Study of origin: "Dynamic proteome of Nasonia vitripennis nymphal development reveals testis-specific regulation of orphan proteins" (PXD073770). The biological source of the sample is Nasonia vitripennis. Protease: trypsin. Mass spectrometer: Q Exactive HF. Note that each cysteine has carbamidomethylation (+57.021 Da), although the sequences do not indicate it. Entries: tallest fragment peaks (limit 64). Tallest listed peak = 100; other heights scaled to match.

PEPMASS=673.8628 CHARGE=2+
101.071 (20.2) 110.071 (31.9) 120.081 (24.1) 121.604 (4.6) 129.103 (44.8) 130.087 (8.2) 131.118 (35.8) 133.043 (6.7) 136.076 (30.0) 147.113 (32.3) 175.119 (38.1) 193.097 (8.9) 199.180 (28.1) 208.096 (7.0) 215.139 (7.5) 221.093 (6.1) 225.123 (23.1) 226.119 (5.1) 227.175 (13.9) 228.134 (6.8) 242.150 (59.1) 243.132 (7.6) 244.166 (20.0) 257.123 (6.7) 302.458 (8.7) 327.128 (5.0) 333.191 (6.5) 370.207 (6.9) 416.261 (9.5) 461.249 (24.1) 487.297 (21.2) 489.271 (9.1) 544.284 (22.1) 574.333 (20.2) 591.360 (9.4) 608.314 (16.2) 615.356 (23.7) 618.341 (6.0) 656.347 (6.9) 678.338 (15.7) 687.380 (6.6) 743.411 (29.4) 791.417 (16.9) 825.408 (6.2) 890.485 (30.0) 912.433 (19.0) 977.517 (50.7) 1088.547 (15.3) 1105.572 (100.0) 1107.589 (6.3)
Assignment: LQQSFQQAQIR
How sure: 99%
Chemical formula: C58H95N19O18 | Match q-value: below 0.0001 | Organism: Nasonia vitripennis | Neutral mass: 1345.711 Da | Order not fixed by the main ion series: L1-Q2, Q9-I10
Peak labels:
mz,ion
1105.572,y9
242.150,b2
977.517,y8
175.119,y1
890.485,y7
743.411,y6
120.081,immonium F
615.356,y5
225.123,b2-NH3
544.284,y9-H2O++
487.297,y4
101.071,immonium Q
608.314,y10-H2O++
1088.547,y9-NH3
416.261,y3
370.207,b3
257.123,internal QQ